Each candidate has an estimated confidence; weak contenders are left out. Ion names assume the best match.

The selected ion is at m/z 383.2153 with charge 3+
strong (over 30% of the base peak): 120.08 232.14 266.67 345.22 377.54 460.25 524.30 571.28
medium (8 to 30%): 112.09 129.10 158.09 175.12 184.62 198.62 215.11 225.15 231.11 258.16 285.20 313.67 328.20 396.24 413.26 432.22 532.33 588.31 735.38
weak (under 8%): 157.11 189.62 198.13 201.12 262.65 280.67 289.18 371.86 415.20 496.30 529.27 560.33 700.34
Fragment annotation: 175.12: y1, 232.14: y2, 345.22: y3, 460.25: y4, 588.31: y5, 735.38: y6, 432.22: y7 2+, 285.20: b2, 413.26: b3, 560.33: b4, 280.67: b4 2+, 157.11: y1-H2O, 158.09: y1-NH3, 215.11: y2-NH3, 328.20: y3-NH3, 571.28: y5-NH3, 396.24: b3-NH3, 198.13: b3-H2O 2+, 198.62: b3-NH3 2+, 532.33: a4, 377.54: precursor-NH3 3+, 112.09: Imm-R-NH3, 120.08: Imm-F
Candidate: RKQFQDLGR
Assignment confidence: high, 99%
Also possible: nothing close
Modifications: none | Elemental formula: C49H82N18O14 | Monoisotopic mass: 1146.6258 Da | Mass error: -1.5 ppm | Explained intensity: 73% | Backbone bonds with an ion: 7 of 8 | Observed mass: 1146.624 Da

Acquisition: organism=Homo sapiens. The proteins had been digested by trypsin. The experiment used HCD for fragmentation.